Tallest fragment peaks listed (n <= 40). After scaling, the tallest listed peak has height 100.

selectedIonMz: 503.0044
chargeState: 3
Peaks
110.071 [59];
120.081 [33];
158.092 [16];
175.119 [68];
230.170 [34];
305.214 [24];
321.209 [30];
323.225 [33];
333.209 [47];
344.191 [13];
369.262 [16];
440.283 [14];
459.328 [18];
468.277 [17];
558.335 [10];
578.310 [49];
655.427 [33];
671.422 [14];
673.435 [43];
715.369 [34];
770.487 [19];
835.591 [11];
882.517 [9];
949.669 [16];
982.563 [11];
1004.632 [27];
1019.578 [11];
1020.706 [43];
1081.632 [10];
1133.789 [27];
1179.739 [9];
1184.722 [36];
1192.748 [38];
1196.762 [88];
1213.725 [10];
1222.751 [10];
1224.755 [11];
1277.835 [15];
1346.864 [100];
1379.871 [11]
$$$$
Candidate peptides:
  (tmtpro)-K(tmtpro)VLALQAR (prob. 80%)
  (tmtpro)-K(tmtpro)VLAIQAR (prob. 15%)
Mass alone cannot separate the I and L versions.
Measured neutral mass: 1505.991 Da
Fragment annotation, taking the likeliest candidate: {"y1-NH3": 158.092, "y1": 175.119, "tag ion": 305.214, "b1^2": 369.262, "y5": 558.335, "y6": 671.422, "y7": 770.487, "b3": 949.669, "b4": 1020.706, "b5": 1133.789}

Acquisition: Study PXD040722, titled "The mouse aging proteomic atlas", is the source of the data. Source organism: Mus musculus. Conditions of this sample: strain: C57BL/6J; genotype: wild type; mixed in run: ages 6, 15, 24 and 30 months. Proteolysis was carried out with trypsin. Spectrometer: Orbitrap Fusion Lumos.